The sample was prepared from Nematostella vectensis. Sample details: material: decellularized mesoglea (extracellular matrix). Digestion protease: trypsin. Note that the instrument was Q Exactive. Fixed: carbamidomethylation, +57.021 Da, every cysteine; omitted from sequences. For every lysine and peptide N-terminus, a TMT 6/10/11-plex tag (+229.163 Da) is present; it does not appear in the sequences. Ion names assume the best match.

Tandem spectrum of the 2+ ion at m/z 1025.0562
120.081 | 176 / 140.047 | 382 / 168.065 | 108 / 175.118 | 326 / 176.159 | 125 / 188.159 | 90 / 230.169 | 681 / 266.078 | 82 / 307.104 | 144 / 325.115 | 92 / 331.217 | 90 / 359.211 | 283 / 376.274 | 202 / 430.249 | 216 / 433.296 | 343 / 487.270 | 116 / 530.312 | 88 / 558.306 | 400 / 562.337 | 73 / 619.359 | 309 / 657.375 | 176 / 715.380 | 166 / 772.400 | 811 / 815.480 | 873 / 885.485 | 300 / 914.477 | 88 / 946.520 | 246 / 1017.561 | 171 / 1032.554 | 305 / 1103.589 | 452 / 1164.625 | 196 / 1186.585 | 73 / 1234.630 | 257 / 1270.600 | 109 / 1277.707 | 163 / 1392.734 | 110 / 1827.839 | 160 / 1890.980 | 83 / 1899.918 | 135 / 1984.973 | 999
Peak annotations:
imm(F)	120.081
intact tag	230.169
a1	331.217
b1	359.211
y1	376.274
b2	430.249
y2	433.296
a3	530.312
b3	558.306
y3	562.337
y4	619.359
b4	657.375
b5	772.400
y6	815.480
b6	885.485
y7	946.520
y8	1017.561
b7	1032.554
b8	1103.589
y9	1164.625
b9	1234.630
y10	1277.707
y11	1392.734
Top candidate: Q[Deamidated]AQVDIFAMPVGEGK (prob. 0.99)
Precursor error: -1.9 ppm; Explained intensity: 68%; Backbone bonds with an ion: 13 of 14; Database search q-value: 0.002; Protein: Uncharacterized protein (NEMVEDRAFT_v1g207976, A7S7G8); Measured neutral mass: 2048.098 Da; Stretches of unproven order: P10-V11